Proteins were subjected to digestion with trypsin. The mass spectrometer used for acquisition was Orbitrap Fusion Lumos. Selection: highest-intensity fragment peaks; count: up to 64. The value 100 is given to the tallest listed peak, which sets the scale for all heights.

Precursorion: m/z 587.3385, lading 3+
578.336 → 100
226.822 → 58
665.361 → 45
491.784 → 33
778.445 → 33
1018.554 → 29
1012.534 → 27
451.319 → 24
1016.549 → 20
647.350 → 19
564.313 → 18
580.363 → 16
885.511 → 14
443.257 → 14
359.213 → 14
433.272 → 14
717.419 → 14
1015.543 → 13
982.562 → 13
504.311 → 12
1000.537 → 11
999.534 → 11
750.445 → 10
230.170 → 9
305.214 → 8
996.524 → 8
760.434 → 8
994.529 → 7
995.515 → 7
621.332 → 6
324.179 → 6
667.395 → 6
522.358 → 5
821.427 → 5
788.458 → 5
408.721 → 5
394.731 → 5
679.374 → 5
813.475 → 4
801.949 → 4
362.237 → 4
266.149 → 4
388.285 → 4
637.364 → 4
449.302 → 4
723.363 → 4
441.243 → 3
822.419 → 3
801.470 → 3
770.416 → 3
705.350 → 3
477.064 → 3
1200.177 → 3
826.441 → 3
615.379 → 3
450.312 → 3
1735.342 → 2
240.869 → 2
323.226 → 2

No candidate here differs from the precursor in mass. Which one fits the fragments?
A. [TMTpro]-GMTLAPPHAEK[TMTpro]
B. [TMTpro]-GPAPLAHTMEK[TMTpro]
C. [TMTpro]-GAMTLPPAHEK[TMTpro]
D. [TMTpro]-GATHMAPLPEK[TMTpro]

C.

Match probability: 99%
Fragment annotation: y1 at 451.32; y2 at 580.36; y3 at 717.42; y3++ at 359.21; y4 at 788.46; y4++ at 394.73; y5 at 885.51; y5++ at 443.26; y6 at 982.56; y6++ at 491.78; b1 at 362.24; b2 at 433.27; b3 at 564.31; b4 at 665.36; b5 at 778.45; b4-H2O at 647.35; b5-H2O at 760.43; a4 at 637.36; a5 at 750.45; int PPA at 266.15; whole tag at 305.21